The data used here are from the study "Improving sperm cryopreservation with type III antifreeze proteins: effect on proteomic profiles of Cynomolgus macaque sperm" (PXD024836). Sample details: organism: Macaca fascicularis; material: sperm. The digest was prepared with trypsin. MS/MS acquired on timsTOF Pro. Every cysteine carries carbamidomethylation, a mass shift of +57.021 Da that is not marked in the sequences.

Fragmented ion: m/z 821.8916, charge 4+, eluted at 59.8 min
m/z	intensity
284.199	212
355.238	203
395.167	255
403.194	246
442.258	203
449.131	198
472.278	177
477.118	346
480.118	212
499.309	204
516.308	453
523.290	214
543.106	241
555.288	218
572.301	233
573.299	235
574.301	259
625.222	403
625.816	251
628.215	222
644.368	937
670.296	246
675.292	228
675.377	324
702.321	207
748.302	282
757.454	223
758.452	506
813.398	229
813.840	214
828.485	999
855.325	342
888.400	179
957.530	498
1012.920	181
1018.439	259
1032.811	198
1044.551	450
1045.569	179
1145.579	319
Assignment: AVLASMDNENMHTPDIGGQGTTSEAIQDIIR 90%
Calculated monoisotopic mass: 3283.5449 Da
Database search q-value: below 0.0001
Neutral mass: 3283.537 Da
Stretches of unproven order: A1-L3, D7-D15, I16-T22, D28-R31
Peak annotations:
284.199	212	b3
355.238	203	b4
395.167	255	n/a
403.194	246	internal LASM
442.258	203	b5
449.131	198	n/a
472.278	177	n/a
477.118	346	n/a
480.118	212	n/a
499.309	204	n/a
516.308	453	y4
523.290	214	n/a
543.106	241	n/a
555.288	218	b6-H2O
572.301	233	n/a
573.299	235	b6
574.301	259	n/a
625.222	403	n/a
625.816	251	n/a
628.215	222	n/a
644.368	937	y5
670.296	246	n/a
675.292	228	n/a
675.377	324	n/a
702.321	207	n/a
748.302	282	n/a
757.454	223	y6
758.452	506	n/a
813.398	229	n/a
813.840	214	b15 2+
828.485	999	y7
855.325	342	n/a
888.400	179	n/a
957.530	498	y8
1012.920	181	n/a
1018.439	259	n/a
1032.811	198	n/a
1044.551	450	y9
1045.569	179	n/a
1145.579	319	n/a